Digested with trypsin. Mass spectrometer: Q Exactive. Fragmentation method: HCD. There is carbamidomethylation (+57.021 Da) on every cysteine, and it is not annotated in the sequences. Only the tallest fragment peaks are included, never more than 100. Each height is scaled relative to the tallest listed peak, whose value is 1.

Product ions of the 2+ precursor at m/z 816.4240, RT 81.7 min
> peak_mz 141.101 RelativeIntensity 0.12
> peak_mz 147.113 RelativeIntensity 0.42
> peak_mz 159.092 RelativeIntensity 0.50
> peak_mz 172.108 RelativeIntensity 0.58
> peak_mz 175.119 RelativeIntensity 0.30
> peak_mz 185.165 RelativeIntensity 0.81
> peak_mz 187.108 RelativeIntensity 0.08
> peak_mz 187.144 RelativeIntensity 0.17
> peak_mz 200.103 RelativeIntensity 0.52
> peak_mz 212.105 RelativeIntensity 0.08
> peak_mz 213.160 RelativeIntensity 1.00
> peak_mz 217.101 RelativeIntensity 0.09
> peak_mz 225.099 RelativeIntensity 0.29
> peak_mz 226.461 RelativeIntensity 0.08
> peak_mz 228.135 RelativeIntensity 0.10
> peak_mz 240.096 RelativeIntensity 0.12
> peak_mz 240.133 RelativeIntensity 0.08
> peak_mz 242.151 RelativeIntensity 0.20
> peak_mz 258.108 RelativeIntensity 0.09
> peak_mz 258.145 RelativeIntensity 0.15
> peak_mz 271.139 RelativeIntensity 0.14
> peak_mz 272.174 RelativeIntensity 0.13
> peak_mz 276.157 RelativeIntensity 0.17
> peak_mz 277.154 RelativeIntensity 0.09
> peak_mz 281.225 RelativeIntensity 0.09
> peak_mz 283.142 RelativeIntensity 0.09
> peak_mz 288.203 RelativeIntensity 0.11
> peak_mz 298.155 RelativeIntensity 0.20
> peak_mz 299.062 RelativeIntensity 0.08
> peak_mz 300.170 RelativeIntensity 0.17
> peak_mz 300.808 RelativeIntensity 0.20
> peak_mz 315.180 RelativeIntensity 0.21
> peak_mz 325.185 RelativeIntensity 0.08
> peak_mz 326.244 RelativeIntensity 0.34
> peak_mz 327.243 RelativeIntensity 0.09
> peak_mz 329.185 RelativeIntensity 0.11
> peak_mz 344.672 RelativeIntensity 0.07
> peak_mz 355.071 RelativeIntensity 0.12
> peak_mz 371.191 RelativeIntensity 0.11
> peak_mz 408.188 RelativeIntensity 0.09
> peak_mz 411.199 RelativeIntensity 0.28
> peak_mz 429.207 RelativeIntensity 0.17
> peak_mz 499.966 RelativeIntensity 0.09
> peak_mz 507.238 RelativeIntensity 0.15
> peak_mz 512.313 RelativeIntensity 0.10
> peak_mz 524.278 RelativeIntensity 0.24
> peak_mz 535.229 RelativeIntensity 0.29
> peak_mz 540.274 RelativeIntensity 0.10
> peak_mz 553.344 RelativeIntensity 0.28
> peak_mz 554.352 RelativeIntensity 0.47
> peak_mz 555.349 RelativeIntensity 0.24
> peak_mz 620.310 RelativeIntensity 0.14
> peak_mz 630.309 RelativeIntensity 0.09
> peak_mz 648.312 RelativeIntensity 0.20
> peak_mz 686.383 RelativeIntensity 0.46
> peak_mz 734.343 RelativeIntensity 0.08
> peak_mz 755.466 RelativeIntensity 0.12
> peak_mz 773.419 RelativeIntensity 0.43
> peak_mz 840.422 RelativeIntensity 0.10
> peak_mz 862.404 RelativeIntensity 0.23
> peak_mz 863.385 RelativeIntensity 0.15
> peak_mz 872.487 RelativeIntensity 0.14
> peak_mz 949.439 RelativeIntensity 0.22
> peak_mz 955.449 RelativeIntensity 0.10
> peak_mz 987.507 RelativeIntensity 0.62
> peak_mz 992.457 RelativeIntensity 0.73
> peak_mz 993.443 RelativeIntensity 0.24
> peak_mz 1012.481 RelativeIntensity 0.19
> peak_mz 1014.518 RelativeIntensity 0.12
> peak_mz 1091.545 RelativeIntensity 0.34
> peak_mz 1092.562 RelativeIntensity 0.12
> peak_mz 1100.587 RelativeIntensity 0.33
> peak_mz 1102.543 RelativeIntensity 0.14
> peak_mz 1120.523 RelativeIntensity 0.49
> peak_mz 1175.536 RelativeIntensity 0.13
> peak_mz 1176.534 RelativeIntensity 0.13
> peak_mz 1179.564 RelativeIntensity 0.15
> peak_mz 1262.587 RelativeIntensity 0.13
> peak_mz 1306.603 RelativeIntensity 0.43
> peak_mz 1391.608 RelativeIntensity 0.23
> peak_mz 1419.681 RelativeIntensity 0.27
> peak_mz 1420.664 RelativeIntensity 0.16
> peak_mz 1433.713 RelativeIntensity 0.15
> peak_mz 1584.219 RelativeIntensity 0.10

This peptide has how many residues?
Length: 13 residues.

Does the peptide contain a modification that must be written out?
None to report.

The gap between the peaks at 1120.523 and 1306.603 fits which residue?
The gap amounts to 186.080; the matching residue is tryptophan (W) at residue mass 186.079.

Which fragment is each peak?
147.113 → y1 +K
276.157 → y2 +E
620.310 → y5 +GTW
734.343 → y6 +N
863.385 → y7 +E
1120.523 → y9 +KE
1306.603 → y10 +W
1419.681 → y11 +I
213.160 → b2 +VI
326.244 → b3 +I
258.145 → y2-H2O
185.165 → a2
159.092 → immonium W

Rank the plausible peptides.
VIIWKEENGTWEK
Confidence: very strong, 99%
Other candidates: n/a

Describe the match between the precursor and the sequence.
The mass error is -1.3 ppm, as the calculated m/z is 816.4250.

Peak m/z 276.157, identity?
Identity of m/z 276.157: y2 - the last 2 residues (EK), charge 1+.

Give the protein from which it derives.
Protein SEC13 homolog (Sec13, Q5XFW8), residues 83 to 95 (shared; other genes: 1).

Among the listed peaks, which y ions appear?
y1, y2, y5, y6, y7, y9, y10 and y11.